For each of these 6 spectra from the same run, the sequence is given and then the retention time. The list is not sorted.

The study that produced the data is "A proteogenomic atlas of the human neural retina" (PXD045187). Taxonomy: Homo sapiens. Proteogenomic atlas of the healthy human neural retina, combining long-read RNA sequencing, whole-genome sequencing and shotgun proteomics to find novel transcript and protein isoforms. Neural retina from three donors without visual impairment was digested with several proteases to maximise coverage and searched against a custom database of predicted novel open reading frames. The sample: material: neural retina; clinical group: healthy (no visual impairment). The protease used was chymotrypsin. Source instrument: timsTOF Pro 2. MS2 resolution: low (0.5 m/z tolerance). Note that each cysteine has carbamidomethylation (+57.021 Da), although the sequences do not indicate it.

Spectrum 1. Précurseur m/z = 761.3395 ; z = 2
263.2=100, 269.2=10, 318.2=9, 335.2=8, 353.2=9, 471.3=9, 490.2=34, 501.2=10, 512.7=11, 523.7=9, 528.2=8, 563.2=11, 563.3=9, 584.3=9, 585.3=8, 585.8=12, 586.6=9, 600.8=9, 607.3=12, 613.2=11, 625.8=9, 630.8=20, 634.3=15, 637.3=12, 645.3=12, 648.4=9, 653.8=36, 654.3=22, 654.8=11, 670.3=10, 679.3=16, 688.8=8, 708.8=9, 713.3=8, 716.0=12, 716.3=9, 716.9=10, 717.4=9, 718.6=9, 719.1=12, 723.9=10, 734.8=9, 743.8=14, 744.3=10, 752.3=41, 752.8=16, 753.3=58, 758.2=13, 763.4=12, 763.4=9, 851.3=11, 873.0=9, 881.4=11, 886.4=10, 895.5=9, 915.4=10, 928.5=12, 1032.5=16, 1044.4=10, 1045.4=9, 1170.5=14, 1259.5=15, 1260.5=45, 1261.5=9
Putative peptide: TNHHFYDESKPF
Estimated probability: 0.99
Assigned peaks: 263.2 y(2), 335.2 b(3)-H2O, 353.2 b(3), 490.2 b(4), 607.3 y(5), 637.3 b(5), 653.8 y(10)^2, 752.3 precursor-H2O^2, 915.4 b(7), 1032.5 y(8), 1044.4 b(8), 1259.5 b(10)
RT: 16.7 min

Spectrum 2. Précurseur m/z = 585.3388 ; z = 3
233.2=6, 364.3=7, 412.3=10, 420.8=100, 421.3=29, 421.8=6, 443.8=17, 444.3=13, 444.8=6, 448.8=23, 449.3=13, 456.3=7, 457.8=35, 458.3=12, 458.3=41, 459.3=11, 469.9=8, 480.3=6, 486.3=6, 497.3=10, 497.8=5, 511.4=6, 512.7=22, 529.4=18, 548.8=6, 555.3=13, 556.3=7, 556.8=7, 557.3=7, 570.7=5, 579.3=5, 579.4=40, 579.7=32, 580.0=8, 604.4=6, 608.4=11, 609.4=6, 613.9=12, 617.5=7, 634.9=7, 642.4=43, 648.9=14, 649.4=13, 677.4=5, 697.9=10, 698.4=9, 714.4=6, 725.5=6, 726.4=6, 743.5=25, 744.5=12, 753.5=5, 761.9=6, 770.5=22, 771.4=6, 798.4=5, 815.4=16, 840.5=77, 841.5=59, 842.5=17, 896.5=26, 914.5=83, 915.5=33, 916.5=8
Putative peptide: GSSKPKETVPTLAPKTL
Estimated probability: 0.99
Assigned peaks: 233.2 y(2), 420.8 y(8)^2, 448.8 b(9)-H2O^2, 457.8 b(9)^2, 458.3 y(4), 459.3 y(4) M+1, 497.3 b(10)-H2O^2, 511.4 y(5)-H2O, 529.4 y(5), 556.8 b(11)^2, 579.4 precursor-H2O^3, 604.4 b(12)-H2O^2, 642.4 y(6), 648.9 b(13)^2, 714.4 b(7), 725.5 y(7)-H2O, 726.4 y(7)-NH3, 743.5 y(7), 744.5 y(7) M+1, 798.4 b(8)-NH3, 815.4 b(8), 840.5 y(8), 896.5 b(9)-H2O, 914.5 b(9), 915.5 b(9) M+1
RT: 18.9 min

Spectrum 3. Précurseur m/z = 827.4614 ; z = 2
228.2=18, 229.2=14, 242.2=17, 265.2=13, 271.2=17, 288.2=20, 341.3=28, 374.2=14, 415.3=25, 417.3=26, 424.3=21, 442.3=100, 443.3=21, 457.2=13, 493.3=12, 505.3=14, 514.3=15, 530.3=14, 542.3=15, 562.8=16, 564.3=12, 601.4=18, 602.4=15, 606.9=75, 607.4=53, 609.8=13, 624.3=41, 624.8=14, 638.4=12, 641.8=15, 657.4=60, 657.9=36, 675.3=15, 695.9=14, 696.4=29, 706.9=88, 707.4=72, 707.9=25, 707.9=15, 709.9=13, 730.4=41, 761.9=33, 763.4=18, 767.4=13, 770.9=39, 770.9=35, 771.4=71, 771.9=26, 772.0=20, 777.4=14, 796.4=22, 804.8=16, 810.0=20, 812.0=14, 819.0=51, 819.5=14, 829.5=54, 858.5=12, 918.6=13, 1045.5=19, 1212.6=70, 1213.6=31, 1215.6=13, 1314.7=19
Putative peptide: IQVTPQEKEAIERL
Estimated probability: 0.99
Assigned peaks: 242.2 b(2), 271.2 y(2)-NH3, 288.2 y(2), 341.3 b(3), 417.3 y(3), 424.3 b(4)-H2O, 442.3 b(4), 443.3 b(4) M+1, 530.3 y(4), 562.8 b(10)^2, 601.4 y(5), 606.9 y(10)^2, 657.4 y(11)^2, 706.9 y(12)^2, 730.4 y(6), 761.9 b(13)^2 or y(13)-H2O^2, 770.9 y(13)^2, 796.4 b(7), 858.5 y(7), 1212.6 y(10), 1213.6 y(10) M+1
RT: 25.6 min

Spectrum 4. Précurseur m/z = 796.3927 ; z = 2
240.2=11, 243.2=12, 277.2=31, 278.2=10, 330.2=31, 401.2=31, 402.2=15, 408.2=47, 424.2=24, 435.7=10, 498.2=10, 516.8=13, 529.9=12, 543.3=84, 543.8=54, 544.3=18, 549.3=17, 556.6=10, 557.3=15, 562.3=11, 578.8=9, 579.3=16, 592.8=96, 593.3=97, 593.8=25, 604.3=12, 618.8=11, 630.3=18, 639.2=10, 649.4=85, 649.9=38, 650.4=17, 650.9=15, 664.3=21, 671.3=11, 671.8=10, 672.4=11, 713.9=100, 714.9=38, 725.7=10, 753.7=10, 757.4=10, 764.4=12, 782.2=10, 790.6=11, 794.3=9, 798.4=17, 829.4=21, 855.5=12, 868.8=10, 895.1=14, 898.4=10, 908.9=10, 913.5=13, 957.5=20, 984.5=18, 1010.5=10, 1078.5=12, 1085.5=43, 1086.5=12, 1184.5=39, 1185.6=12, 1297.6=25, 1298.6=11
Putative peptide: AEEALDKAQEVLEF
Estimated probability: 0.99
Assigned peaks: 277.2 y(2)-H2O, 330.2 b(3), 401.2 b(4), 408.2 y(3), 543.3 b(10)^2, 592.8 b(11)^2, 649.4 b(12)^2, 713.9 b(13)^2, 757.4 b(7), 764.4 y(6), 1078.5 y(9), 1085.5 b(10), 1086.5 b(10) M+1, 1184.5 b(11), 1185.6 b(11) M+1, 1297.6 b(12), 1298.6 b(12) M+1
RT: 33.5 min

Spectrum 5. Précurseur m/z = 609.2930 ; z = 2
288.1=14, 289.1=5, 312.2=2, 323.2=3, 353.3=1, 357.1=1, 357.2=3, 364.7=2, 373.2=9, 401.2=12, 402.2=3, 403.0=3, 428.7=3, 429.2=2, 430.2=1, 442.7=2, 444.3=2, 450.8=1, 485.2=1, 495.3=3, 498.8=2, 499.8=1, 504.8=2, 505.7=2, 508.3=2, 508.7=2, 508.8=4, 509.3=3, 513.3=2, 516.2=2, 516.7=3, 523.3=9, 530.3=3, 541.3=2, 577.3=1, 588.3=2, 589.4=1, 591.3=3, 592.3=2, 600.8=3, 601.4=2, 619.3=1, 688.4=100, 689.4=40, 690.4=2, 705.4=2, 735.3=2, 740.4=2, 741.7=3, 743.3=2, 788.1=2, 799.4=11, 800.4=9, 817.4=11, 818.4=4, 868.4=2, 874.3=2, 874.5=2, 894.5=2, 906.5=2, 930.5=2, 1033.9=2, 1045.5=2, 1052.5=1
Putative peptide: (ac)-MNLEPPKAEF
Estimated probability: 0.99
Assigned peaks: 288.1 b(2), 373.2 a(3), 401.2 b(3), 402.2 b(3) M+1, 530.3 b(4), 591.3 y(5), 688.4 y(6), 689.4 y(6) M+1, 799.4 y(7)-H2O, 817.4 y(7), 818.4 y(7) M+1
RT: 35.7 min

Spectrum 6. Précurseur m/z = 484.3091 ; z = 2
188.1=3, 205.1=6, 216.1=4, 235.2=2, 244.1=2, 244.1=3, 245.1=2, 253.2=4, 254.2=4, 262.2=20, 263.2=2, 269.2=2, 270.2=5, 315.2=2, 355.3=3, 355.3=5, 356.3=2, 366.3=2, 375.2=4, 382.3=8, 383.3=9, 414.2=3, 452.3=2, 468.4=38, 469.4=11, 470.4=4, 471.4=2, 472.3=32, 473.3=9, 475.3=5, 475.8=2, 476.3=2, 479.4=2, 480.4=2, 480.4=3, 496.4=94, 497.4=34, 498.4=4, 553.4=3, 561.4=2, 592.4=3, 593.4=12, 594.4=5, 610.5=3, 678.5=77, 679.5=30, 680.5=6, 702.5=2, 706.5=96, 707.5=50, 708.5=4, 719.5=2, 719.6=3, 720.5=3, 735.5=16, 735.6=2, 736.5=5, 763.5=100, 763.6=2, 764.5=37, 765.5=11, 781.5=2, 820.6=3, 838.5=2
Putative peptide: IRLIPLGW
Estimated probability: 0.99
Assigned peaks: 205.1 y(1), 244.1 y(2)-H2O, 253.2 b(2)-NH3, 262.2 y(2), 270.2 b(2), 355.3 a(3), 366.3 b(3)-NH3, 375.2 y(3), 382.3 b(7)^2, 383.3 b(3), 472.3 y(4), 473.3 y(4) M+1, 479.4 b(4)-NH3, 496.4 b(4), 497.4 b(4) M+1, 593.4 b(5), 594.4 b(5) M+1, 706.5 b(6), 707.5 b(6) M+1, 735.5 a(7), 763.5 b(7)
RT: 41.5 min